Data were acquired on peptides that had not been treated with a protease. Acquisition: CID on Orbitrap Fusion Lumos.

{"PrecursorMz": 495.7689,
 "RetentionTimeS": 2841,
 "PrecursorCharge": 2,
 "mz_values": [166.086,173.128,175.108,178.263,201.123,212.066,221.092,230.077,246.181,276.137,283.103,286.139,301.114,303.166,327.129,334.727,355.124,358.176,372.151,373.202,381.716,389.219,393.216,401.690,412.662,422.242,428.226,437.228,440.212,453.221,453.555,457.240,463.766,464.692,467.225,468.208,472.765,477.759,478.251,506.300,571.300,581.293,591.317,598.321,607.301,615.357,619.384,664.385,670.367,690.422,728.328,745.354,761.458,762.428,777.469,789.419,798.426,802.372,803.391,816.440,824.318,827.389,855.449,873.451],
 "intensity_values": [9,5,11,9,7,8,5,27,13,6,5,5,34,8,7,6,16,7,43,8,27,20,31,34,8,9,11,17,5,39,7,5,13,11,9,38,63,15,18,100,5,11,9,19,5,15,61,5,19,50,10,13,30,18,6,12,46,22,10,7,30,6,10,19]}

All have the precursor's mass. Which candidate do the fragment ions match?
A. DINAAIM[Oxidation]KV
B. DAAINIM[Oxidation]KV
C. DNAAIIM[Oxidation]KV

The peptide is DNAAIIM[Oxidation]KV (C). Count the b and y ions that match: 9 for A, 7 for B and 13 for C.

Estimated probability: 99%
Annotated peaks:
212.066: b2-H2O
230.077: b2
246.181: y2
276.137: internal M[Oxidation]K
283.103: b3-H2O
301.114: b3
355.124: b4-NH3
372.151: b4
389.219: internal IM[Oxidation]K
393.216: y3
428.226: b8-H2O++
437.228: b8++
463.766: precursor-CH4SO++
467.225: b5-H2O
468.208: b5-NH3
506.300: y4
581.293: b6-NH3
598.321: b6
619.384: y5
690.422: y6
728.328: b7-NH3
745.354: b7
761.458: y7
873.451: b8
Likely co-fragmented peptide: EVFGRVQGV, charge 2, m/z 495.77; its peaks: y2 175.108, y3 303.166, y6 615.357, y7 762.428, b7 816.440